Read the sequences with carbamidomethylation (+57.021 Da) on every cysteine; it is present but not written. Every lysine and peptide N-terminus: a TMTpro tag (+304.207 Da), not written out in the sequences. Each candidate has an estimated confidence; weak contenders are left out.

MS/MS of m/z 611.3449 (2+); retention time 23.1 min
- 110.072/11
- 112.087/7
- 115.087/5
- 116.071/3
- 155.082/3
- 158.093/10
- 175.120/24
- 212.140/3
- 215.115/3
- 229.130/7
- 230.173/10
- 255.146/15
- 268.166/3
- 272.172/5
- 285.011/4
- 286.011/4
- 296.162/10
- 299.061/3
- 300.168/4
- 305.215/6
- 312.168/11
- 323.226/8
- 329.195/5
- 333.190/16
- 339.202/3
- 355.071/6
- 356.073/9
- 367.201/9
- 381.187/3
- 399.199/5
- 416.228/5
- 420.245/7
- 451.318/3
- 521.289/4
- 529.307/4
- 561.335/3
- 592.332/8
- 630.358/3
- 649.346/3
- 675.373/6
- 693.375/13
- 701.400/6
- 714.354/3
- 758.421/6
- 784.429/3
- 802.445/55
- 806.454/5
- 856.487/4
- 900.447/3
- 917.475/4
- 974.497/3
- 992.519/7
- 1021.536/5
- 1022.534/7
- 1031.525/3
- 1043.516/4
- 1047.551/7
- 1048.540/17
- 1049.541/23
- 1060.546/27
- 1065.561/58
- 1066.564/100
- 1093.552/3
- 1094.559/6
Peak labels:
y8	802.445
y1	175.120
y2-NH3	255.146
b4	693.375
y3-NH3	312.168
y1-NH3	158.093
b3	592.332
immonium R-NH3	112.087
b8	1047.551
b1	420.245
whole tag	305.215
y7	701.400
b4-H2O	675.373
y3	329.195
y2	272.172
y4	416.228
y4-NH3	399.199
b5	806.454
y5	529.307
b2	521.289
y6	630.358
y8-H2O	784.429
Ranked matches:
  DTATLSGPR	99%
Mods: only the fixed ones | Molecular formula: C45[13C]7H89N13[15N]2O18 | Monoisotopic mass: 1220.6686 Da | Precursor error: +5.5 ppm | Explained intensity: 34% | Bonds covered: 8 of 8 | Protein: Vacuolar protein sorting 13D (Vps13d, B1ART2) | Protein positions: 4215-4223 | Protein's organism: Mus musculus

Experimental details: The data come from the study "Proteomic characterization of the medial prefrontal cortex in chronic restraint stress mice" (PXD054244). Species: Mus musculus. Proteins were cut into peptides with trypsin. Analysis was carried out on Orbitrap Fusion Lumos.